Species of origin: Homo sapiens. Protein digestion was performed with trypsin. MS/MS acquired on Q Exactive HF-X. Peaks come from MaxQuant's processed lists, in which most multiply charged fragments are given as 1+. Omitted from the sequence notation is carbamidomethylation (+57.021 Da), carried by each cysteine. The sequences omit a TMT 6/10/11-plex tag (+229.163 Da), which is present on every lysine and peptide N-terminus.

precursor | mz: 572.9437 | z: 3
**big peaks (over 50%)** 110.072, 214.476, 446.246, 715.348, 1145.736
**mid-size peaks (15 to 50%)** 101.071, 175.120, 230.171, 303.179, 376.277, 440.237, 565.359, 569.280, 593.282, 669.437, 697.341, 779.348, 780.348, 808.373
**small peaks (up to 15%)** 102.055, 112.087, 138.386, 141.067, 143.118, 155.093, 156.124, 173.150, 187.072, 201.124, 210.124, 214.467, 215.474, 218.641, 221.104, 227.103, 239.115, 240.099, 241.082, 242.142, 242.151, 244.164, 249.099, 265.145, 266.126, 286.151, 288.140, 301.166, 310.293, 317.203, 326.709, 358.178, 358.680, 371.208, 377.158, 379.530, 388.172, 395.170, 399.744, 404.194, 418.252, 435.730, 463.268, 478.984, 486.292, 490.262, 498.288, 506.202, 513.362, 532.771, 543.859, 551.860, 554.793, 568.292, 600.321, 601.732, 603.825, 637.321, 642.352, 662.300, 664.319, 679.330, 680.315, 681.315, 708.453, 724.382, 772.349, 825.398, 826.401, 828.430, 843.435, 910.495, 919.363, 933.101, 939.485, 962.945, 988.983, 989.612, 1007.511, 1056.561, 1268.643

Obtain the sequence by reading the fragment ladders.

The precursor ion at m/z 572.9437 carries charge 3+, so its neutral mass is 1715.809 Da.

The y-ion series, read from the C-terminus, with a start of 19.018 (water plus a proton):
y1 175.120: +156.102 = R
y2 303.179: +128.059 = Q
y3 440.237: +137.058 = H
y4 569.280: +129.043 = E
y5 697.341: +128.061 = Q
y6 825.398: +128.057 = Q
The gap from the last y ion to the whole peptide (MH+) is 891.42, which corresponds to a gap, not read here

Starting from a proton (1.007), the b series reads from the N-terminus:
b1 317.203: +316.196 = S with the terminal +229.16
b2 446.246: +129.043 = E
b3 593.282: +147.036 = M(+15.99)
b4 664.319: +71.037 = A
b5 779.348: +115.029 = D

Joining the ladders at b 779.348 and y 825.398: 113.08 = L/I

The matching sequence is SEM(+15.99)ADLQQEHQR, which has a calculated mass of 1715.810 Da. Caveat: nothing in these steps tells L from I.

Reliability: 99%
Fragment annotation:
- 101.071: imm. Q
- 102.055: imm. E
- 110.072: imm. H
- 112.087: imm. R-NH3
- 175.120: y1
- 230.171: tag ion
- 286.151: y2-NH3
- 303.179: y2
- 317.203: b1
- 377.158: internal QEH-H2O
- 395.170: internal QEH
- 404.194: y6-H2O++
- 418.252: a2
- 440.237: y3
- 446.246: b2
- 569.280: y4
- 593.282: b3
- 600.321: b4-CH4SO
- 664.319: b4
- 679.330: y5-H2O
- 680.315: y5-NH3
- 697.341: y5
- 715.348: b5-CH4SO
- 779.348: b5
- 808.373: y6-NH3
- 825.398: y6
- 828.430: b6-CH4SO